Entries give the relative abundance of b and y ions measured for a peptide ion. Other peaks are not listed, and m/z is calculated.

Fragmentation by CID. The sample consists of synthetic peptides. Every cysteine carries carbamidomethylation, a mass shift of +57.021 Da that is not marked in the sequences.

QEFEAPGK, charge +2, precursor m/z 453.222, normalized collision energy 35
147.113: I = 39 "y1"
204.134: I = 46 "y2"
251.137: I = 26 "y5++"
258.108: I = 92 "b2"
301.187: I = 767 "y3"
324.671: I = 284 "y6++"
372.224: I = 1000 "y4"
389.193: I = 87 "y7++"
405.177: I = 43 "b3"
501.267: I = 181 "y5"
534.219: I = 48 "b4"
605.257: I = 28 "b5"
648.335: I = 289 "y6"
702.309: I = 5 "b6"
759.331: I = 67 "b7"
777.378: I = 25 "y7"

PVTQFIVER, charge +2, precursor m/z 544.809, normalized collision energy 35
175.119: I = 36 "y1"
197.128: I = 152 "b2"
298.176: I = 73 "b3"
304.162: I = 63 "y2"
396.224: I = 7 "y6++"
403.230: I = 147 "y3"
426.235: I = 72 "b4"
446.748: I = 34 "y7++"
496.282: I = 8 "y8++"
516.314: I = 170 "y4"
573.303: I = 67 "b5"
663.382: I = 269 "y5"
686.387: I = 66 "b6"
785.456: I = 39 "b7"
791.441: I = 189 "y6"
892.489: I = 1000 "y7"
914.498: I = 34 "b8"
991.557: I = 65 "y8"

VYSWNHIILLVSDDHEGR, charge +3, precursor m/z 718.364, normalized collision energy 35
232.140: I = 33 "y2"
249.625: I = 4 "y4++"
263.139: I = 38 "b2"
307.138: I = 16 "y5++"
350.171: I = 21 "b3"
361.183: I = 50 "y3"
364.652: I = 35 "y6++"
394.180: I = 5 "b6++"
408.168: I = 85 "y7++"
457.702: I = 72 "y8++"
498.242: I = 86 "y4"
507.264: I = 30 "b8++"
514.244: I = 101 "y9++"
536.250: I = 27 "b4"
563.806: I = 40 "b9++"
570.786: I = 119 "y10++"
613.269: I = 40 "y5"
620.348: I = 100 "b10++"
627.328: I = 169 "y11++"
650.293: I = 52 "b5"
669.882: I = 50 "b11++"
683.870: I = 136 "y12++"
713.398: I = 16 "b12++"
728.296: I = 115 "y6"
752.399: I = 130 "y13++"
787.352: I = 33 "b6"
809.421: I = 91 "y14++"
815.328: I = 287 "y7"
828.425: I = 53 "b14++"
900.436: I = 64 "b7"
902.460: I = 186 "y15++"
914.396: I = 859 "y8"
945.977: I = 1000 "y16++"
961.476: I = 119 "b16++"
989.987: I = 36 "b17++"
1013.520: I = 105 "b8"
1027.480: I = 233 "y9"
1027.508: I = 233 "y17++"
1126.604: I = 74 "b9"
1140.564: I = 42 "y10"
1239.688: I = 40 "b10"
1253.648: I = 23 "y11"
1338.757: I = 16 "b11"
1366.733: I = 3 "y12"
1540.816: I = 3 "b13"

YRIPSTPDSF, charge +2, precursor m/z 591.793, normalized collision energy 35
166.086: I = 4 "y1"
253.118: I = 120 "y2"
309.174: I = 14 "b5++"
320.172: I = 112 "b2"
368.145: I = 23 "y3"
408.224: I = 70 "b7++"
433.256: I = 281 "b3"
465.198: I = 656 "y4"
509.254: I = 1000 "b9++"
510.261: I = 42 "y9++"
530.309: I = 52 "b4"
566.246: I = 115 "y5"
617.341: I = 71 "b5"
653.278: I = 18 "y6"
718.388: I = 810 "b6"
750.330: I = 233 "y7"
815.441: I = 5 "b7"
863.415: I = 107 "y8"
930.468: I = 109 "b8"
1017.500: I = 182 "b9"
1019.516: I = 10 "y9"

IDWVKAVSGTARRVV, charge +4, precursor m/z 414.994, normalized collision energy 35
118.086: I = 1 "y1"
177.124: I = 6 "y4+++"
187.132: I = 3 "y3++"
217.155: I = 2 "y2"
229.118: I = 39 "b2"
234.485: I = 1 "y6+++"
253.493: I = 2 "y7+++"
265.182: I = 3 "y4++"
282.503: I = 2 "y8+++"
315.526: I = 10 "y9+++"
321.684: I = 2 "b5++"
339.205: I = 3 "y10+++"
351.224: I = 3 "y6++"
357.203: I = 10 "b6++"
373.256: I = 6 "y3"
379.735: I = 23 "y7++"
381.903: I = 21 "y11+++"
406.737: I = 28 "b7++"
414.926: I = 1 "y12+++"
415.198: I = 1 "b3"
423.251: I = 46 "y8++"
450.253: I = 1 "b8++"
472.785: I = 23 "y9++"
476.953: I = 654 "y13+++"
478.764: I = 4 "b9++"
480.941: I = 1 "b13+++"
508.304: I = 71 "y10++"
514.266: I = 9 "b4"
515.295: I = 1000 "y14+++"
529.287: I = 8 "b10++"
529.357: I = 8 "y4"
564.806: I = 5 "b11++"
572.352: I = 19 "y11++"
600.394: I = 3 "y5"
621.886: I = 13 "y12++"
642.361: I = 1 "b5"
713.398: I = 6 "b6"
758.463: I = 2 "y7"
770.441: I = 2 "b14++"
772.439: I = 1 "y14++"

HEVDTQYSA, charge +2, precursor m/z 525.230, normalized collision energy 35
177.087: I = 99 "y2"
241.106: I = 1 "b4++"
267.109: I = 3 "b2"
291.630: I = 1 "b5++"
340.150: I = 94 "y3"
355.659: I = 8 "b6++"
366.177: I = 7 "b3"
437.190: I = 223 "b7++"
468.209: I = 18 "y4"
480.707: I = 1000 "b8++"
481.204: I = 1000 "b4"
569.257: I = 8 "y5"
582.252: I = 14 "b5"
684.284: I = 5 "y6"
710.310: I = 193 "b6"
783.352: I = 1 "y7"
873.374: I = 303 "b7"
912.395: I = 1 "y8"
960.406: I = 8 "b8"

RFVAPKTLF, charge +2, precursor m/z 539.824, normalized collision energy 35
166.086: I = 182 "y1"
279.170: I = 219 "y2"
286.171: I = 9 "b5++"
303.186: I = 8 "y5++"
304.177: I = 30 "b2"
350.219: I = 85 "b6++"
380.218: I = 56 "y3"
388.239: I = 21 "y7++"
400.742: I = 333 "b7++"
403.245: I = 244 "b3"
457.285: I = 792 "b8++"
461.773: I = 30 "y8++"
474.282: I = 900 "b4"
508.313: I = 117 "y4"
571.335: I = 73 "b5"
605.366: I = 173 "y5"
676.403: I = 38 "y6"
699.430: I = 1000 "b6"
775.471: I = 12 "y7"
800.478: I = 276 "b7"
913.562: I = 188 "b8"
922.540: I = 44 "y8"

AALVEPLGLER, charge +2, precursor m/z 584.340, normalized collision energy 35
175.119: I = 5 "y1"
256.166: I = 201 "b3"
294.179: I = 9 "y5++"
304.162: I = 51 "y2"
342.706: I = 46 "y6++"
355.234: I = 244 "b4"
407.227: I = 14 "y7++"
417.246: I = 16 "y3"
456.761: I = 120 "y8++"
474.267: I = 69 "y4"
484.277: I = 419 "b5"
513.303: I = 315 "y9++"
548.822: I = 19 "y10++"
587.351: I = 1 "y5"
684.404: I = 1000 "y6"
694.413: I = 47 "b7"
751.435: I = 14 "b8"
813.446: I = 882 "y7"
864.519: I = 52 "b9"
912.515: I = 313 "y8"
993.562: I = 17 "b10"
1025.599: I = 16 "y9"
1096.636: I = 1 "y10"

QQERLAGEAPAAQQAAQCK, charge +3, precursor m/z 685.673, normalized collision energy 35
257.124: I = 10 "b2"
289.142: I = 24 "y5++"
307.143: I = 204 "y2"
328.180: I = 14 "b5++"
353.171: I = 12 "y6++"
363.698: I = 6 "b6++"
386.167: I = 7 "b3"
392.209: I = 8 "b7++"
417.200: I = 130 "y7++"
435.202: I = 244 "y3"
452.719: I = 63 "y8++"
456.730: I = 80 "b8++"
488.237: I = 5 "y9++"
492.249: I = 344 "b9++"
506.239: I = 352 "y4"
536.764: I = 1000 "y10++"
540.775: I = 65 "b10++"
542.268: I = 15 "b4"
572.282: I = 222 "y11++"
576.294: I = 131 "b11++"
577.276: I = 467 "y5"
611.812: I = 206 "b12++"
636.804: I = 23 "y12++"
655.352: I = 27 "b5"
665.314: I = 63 "y13++"
675.842: I = 198 "b13++"
705.335: I = 230 "y6"
726.389: I = 46 "b6"
739.871: I = 299 "b14++"
775.390: I = 458 "b15++"
783.411: I = 18 "b7"
810.908: I = 508 "b16++"
833.393: I = 250 "y7"
835.426: I = 44 "y16++"
874.937: I = 500 "b17++"
899.947: I = 61 "y17++"
904.431: I = 208 "y8"
912.453: I = 106 "b8"
963.976: I = 4 "y18++"
975.468: I = 83 "y9"
983.490: I = 500 "b9"
1072.520: I = 483 "y10"
1143.557: I = 47 "y11"
1151.580: I = 18 "b11"
1222.617: I = 37 "b12"
1329.622: I = 10 "y13"
1350.676: I = 5 "b13"
1549.772: I = 2 "b15"

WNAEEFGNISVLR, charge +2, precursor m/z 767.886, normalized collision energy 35
288.203: I = 162 "y2"
301.130: I = 187 "b2"
372.167: I = 116 "b3"
387.271: I = 143 "y3"
453.264: I = 8 "y8++"
474.303: I = 702 "y4"
501.209: I = 122 "b4"
517.785: I = 10 "y9++"
582.306: I = 1 "y10++"
587.388: I = 167 "y5"
617.825: I = 78 "y11++"
630.252: I = 153 "b5"
674.846: I = 17 "y12++"
701.430: I = 139 "y6"
758.452: I = 1000 "y7"
777.320: I = 44 "b6"
834.342: I = 24 "b7"
905.520: I = 703 "y8"
948.385: I = 49 "b8"
1034.563: I = 544 "y9"
1061.469: I = 246 "b9"
1148.501: I = 59 "b10"
1163.605: I = 337 "y10"
1234.643: I = 571 "y11"
1247.569: I = 63 "b11"
1348.686: I = 25 "y12"
1360.653: I = 90 "b12"